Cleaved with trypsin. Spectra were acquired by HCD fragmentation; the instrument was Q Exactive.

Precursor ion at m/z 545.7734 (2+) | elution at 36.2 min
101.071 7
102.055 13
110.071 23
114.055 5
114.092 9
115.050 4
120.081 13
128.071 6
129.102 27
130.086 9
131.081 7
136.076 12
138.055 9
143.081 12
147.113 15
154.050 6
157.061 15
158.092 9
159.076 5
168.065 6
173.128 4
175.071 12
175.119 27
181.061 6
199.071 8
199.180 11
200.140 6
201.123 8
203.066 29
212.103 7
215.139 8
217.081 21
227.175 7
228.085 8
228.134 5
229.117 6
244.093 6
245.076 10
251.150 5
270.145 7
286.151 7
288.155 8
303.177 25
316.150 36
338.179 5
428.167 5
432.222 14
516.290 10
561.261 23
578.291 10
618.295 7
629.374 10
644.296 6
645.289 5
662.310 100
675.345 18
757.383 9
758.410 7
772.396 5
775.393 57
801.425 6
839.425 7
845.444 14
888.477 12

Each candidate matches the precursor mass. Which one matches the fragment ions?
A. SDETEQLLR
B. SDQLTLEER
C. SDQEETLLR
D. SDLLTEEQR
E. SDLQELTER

Best fit: D
Matched b and y ions: 3 for A, 3 for B, 3 for C, 9 for D and 5 for E.

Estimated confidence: 99%
Peak identities:
  662.310 y5
  775.393 y6
  316.150 b3
  203.066 b2
  175.119 y1
  303.177 y2
  561.261 y4
  432.222 y3
  102.055 imm E
  175.071 a2
  888.477 y7
  199.180 LL-CO internal
  757.383 y6-H2O
  158.092 y1-NH3
  215.139 LT internal
  288.155 a3
  201.123 DL-CO internal
  227.175 LL internal
  286.151 y2-NH3
  101.071 imm Q
  644.296 y5-H2O
  229.117 DL internal
  645.289 y5-NH3